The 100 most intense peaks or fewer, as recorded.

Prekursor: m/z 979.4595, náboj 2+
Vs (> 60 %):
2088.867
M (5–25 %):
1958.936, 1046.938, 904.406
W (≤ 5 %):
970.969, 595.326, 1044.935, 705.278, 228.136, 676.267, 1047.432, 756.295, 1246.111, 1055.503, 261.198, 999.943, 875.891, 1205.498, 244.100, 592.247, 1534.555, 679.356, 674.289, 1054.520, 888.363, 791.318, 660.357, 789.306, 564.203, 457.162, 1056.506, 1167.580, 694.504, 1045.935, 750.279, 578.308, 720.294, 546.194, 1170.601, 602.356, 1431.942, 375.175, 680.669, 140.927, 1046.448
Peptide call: VQM[Oxidation]TDEAIFNDTSETIK (confidence 0.60)
Peak labels:
b2	228.136
b3	375.175
y6-H2O	660.357
b6	720.294
b7	791.318
b8	904.406
y9	1054.520
y10	1167.580

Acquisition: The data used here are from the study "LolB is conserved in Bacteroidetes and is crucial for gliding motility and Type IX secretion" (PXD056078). Sampled organism(s): Flavobacterium johnsoniae. Enzyme: trypsin. The instrument in this experiment was timsTOF Pro.